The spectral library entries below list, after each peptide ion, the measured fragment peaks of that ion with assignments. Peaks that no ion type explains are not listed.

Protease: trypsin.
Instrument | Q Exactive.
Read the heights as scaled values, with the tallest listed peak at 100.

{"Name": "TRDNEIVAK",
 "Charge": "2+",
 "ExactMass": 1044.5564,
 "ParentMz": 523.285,
 "mz": [101.1080, 129.1020, 130.0860, 147.1120, 200.1390, 201.1230, 218.1500, 241.1310, 317.2200, 373.1850, 414.7160, 430.3010, 487.2240, 588.2750, 599.2400, 616.2680, 701.3520, 729.3510, 800.4250, 828.4200, 871.4610, 899.4550],
 "intensity": [4, 84, 49, 91, 21, 7, 100, 3, 7, 4, 3, 9, 5, 6, 3, 93, 4, 46, 24, 66, 25, 51],
 "label": ["immonium K", "y1-H2O", "y1-NH3", "y1", "y2-H2O", "y2-NH3", "y2", "b2-NH3", "y3", "b3", "b7 2+", "y4", "b4", "a5", "b5-NH3", "b5", "a6", "b6", "a7", "b7", "a8", "b8"]}
ID confidence: 0.99